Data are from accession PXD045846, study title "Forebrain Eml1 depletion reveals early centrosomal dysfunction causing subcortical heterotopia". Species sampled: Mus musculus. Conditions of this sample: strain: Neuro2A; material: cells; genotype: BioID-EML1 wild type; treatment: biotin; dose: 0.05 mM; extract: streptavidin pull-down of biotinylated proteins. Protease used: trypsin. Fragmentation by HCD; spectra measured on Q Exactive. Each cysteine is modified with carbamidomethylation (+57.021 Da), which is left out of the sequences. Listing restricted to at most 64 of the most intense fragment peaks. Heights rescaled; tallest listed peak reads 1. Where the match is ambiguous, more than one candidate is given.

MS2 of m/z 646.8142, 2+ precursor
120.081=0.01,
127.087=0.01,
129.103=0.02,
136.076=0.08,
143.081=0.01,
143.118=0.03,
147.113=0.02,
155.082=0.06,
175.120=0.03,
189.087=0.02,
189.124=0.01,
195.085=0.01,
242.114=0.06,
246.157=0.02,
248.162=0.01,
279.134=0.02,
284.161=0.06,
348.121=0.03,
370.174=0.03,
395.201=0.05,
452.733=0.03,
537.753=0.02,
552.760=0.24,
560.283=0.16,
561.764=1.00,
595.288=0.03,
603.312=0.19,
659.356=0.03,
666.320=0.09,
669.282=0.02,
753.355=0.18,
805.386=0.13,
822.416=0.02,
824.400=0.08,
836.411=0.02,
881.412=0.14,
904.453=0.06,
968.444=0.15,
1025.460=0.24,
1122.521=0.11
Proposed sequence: GLPGSGASAAEGYR, probability 99%
Mods: none
Explained intensity: 74%
Bond coverage: 10 of 13
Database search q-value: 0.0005
Marked peaks:
561.76: y12²⁺
552.76: y12-H2O²⁺
1025.46: y11
753.36: y7
968.44: y10
881.41: y9
1122.52: y12
666.32: y6
824.40: y8
136.08: Imm-Y
242.11: int PGS
155.08: int PG
395.20: y3
143.12: a2
175.12: y1
370.17: int PGSGA
595.29: y5
127.09: int PG-CO
143.08: int AA